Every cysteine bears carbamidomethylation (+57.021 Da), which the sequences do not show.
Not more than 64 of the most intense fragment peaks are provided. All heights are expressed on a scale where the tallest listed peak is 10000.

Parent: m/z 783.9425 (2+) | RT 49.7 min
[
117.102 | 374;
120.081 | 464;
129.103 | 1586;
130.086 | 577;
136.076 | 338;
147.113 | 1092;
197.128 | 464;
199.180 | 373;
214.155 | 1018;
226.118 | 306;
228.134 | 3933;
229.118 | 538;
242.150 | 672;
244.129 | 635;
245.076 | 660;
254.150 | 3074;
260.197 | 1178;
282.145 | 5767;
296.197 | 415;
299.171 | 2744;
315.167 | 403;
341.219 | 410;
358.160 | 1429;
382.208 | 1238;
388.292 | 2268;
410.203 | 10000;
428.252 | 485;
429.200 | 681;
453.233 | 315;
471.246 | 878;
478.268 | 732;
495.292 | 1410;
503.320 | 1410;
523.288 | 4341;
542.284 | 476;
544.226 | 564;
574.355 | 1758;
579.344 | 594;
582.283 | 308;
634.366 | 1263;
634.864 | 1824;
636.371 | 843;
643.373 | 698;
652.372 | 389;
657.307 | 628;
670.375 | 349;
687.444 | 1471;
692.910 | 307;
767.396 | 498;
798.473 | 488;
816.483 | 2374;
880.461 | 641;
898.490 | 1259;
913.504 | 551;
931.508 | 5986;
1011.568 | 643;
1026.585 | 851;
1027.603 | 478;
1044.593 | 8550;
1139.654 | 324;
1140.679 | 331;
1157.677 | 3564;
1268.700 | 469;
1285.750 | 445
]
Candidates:
  [Gln->pyro-Glu]-QAVQILDELADKLK: 99%
Mods: cyclisation to pyroglutamate on the N-terminus
Theoretical neutral mass: 1565.8665 Da
Error: +2.5 ppm
Share of listed intensity explained: 88%
Bond coverage: 12 of 13
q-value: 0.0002
Measured neutral mass: 1565.870 Da
Order not fixed by the main ion series: Q1-A2
Peak identities: y1 147.113; y2 260.197; y3 388.292; y4 503.320; y5 574.355; y6 687.444; y7 816.483; y8 931.508; y9 1044.593; y10 1157.677; y10 2+ 579.344; y11 2+ 643.373; y12 2+ 692.910; b3 282.145; b4 410.203; b5 523.288; b6 636.371; y1-H2O 129.103; y1-NH3 130.086; y7-H2O 798.473; y8-H2O 913.504; y9-H2O 1026.585; y11-NH3 1268.700; y11-H2O 2+ 634.366; y11-NH3 2+ 634.864; a3 254.150; a4 382.208; a5 495.292; int. QI-CO 214.155; int. VQ 228.134; int. LD 229.118; int. QI 242.150; int. DK 244.129; int. DE 245.076; int. AVQ 299.171; int. ADK 315.167; int. VQI 341.219; int. LDE 358.160; int. LADK 428.252; int. DELA 429.200; int. ILDE 471.246

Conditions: Origin (species): Sus scrofa domesticus. The peptides result from digestion with trypsin. Instrument used: Q Exactive HF. Fragmentation used: HCD.